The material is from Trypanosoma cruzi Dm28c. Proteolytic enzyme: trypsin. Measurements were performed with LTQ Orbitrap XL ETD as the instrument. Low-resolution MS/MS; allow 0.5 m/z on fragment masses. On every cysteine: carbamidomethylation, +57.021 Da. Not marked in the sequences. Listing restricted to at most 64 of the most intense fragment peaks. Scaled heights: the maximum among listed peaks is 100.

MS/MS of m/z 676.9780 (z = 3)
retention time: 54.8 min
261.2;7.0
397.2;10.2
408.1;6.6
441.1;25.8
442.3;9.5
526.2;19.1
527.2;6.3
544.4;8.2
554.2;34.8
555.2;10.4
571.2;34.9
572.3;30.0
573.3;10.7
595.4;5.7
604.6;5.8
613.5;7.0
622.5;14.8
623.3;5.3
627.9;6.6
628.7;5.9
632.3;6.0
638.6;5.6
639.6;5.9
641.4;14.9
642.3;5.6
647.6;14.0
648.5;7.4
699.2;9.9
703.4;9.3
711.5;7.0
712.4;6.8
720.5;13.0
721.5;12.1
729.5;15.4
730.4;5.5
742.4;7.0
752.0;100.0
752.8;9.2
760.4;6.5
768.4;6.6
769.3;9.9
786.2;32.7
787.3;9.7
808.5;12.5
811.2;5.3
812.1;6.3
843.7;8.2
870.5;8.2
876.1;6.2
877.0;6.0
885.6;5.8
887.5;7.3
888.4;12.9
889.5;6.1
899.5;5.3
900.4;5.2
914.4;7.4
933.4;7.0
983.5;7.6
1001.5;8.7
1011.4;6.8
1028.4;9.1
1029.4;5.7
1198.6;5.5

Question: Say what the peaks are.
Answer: 261.2 y_2+ +NQ, 408.1 y_3+ +M(ox), 571.2 y_4+ +Y, 699.2 y_5+ +Q, 786.2 y_6+ +S, 914.4 y_7+ +Q, 1028.4 y_8+ +N, 760.4 b_7+, 888.4 b_8+ +Q, 1001.5 b_9+ +L, 622.5 b_11++ +NQ, 769.3 y_6-NH3+, 441.1 b_4-H2O+, 641.4 b_6-H2O+, 742.4 b_7-H2O+, 870.5 b_8-H2O+, 983.5 b_9-H2O+, 544.4 a_5+, 554.2 b_5-H2O+ or y_4-NH3+, 442.3 b_4-H2O+ isotope, 642.3 b_6-H2O+ isotope, 787.3 y_6+ isotope, 889.5 b_8+ isotope, 1029.4 y_8+ isotope

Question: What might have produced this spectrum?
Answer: ELTDISTQLNQSQYM(ox)NQ
Confidence: confident

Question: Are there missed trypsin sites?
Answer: No, none.

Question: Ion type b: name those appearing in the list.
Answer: b7, b8, b9 and b11.

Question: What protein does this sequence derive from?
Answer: RNA helicase (TCDM_04204, V5B1V6), residues 420 to 436.

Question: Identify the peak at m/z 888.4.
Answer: m/z 888.4 is labelled b_8+, which refers to the first 8 residues (ELTDISTQ), charge 1+.